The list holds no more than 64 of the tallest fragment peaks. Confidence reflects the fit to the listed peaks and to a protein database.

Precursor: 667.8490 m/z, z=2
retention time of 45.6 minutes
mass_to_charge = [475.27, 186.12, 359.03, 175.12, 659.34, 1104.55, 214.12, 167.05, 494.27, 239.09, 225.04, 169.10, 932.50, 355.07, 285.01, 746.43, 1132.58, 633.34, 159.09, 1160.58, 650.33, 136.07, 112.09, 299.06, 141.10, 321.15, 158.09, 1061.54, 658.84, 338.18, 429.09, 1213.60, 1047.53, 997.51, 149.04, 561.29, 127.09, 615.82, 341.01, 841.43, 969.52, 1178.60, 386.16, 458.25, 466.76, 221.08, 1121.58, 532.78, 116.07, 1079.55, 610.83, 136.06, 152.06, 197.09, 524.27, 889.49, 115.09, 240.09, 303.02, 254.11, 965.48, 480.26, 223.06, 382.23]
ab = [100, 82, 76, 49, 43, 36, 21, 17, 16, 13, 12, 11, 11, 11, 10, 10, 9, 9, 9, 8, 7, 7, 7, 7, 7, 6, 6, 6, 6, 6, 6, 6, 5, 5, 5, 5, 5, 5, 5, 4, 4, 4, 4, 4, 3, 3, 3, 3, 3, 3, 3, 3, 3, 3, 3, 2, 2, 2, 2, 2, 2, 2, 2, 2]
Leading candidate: NVGDWLRGVYR (prob. 0.99)
Chemical formula: C60H91N19O16 | Mass error: -4.2 ppm | Explained intensity: 67% | Bond coverage: 8 of 10 | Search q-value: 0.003 | Protein: Mitochondrial import receptor subunit TOM6 homolog (TOMM6, Q96B49) | Residues: 23-33 | Order not fixed by the main ion series: L6-R7, G8-V9
Identified fragments: 475.27: y7++; 186.12: a2; 175.12: y1; 659.34: parent-NH3++; 1104.55: y9-NH3; 214.12: b2; 494.27: y4; 932.50: y7-NH3; 746.43: y6-NH3; 1132.58: a10; 633.34: y5-NH3; 159.09: immonium W; 1160.58: b10; 136.07: immonium Y; 112.09: immonium R-NH3; 321.15: y2-NH3; 158.09: y1-NH3; 658.84: parent-H2O++; 338.18: y2; 1047.53: y8-NH3; 997.51: b9; 561.29: y9++; 841.43: b7; 969.52: a9; 386.16: b4; 466.76: y7-NH3++; 1121.58: y9; 532.78: y8++; 610.83: y10++; 197.09: b2-NH3; 524.27: y8-NH3++; 254.11: b3-NH3; 382.23: y6++

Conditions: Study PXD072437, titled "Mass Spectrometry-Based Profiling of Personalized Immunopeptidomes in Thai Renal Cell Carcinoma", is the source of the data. Organism: Homo sapiens. Tissue pulverised and lysed; HLA class I complexes immunopurified with W6/32 antibody on Protein G; peptides eluted in 10% acetic acid; offline RP-HPLC into 11 pooled fractions; nano LC-MS/MS on Q Exactive, label-free. Recorded for this sample: material: kidney tumour tissue; clinical group: renal cell carcinoma; extract: HLA class I immunopeptides (W6/32 immunoprecipitation); fraction: 6. The samples were not digested with a protease. Spectra were acquired on Q Exactive HF.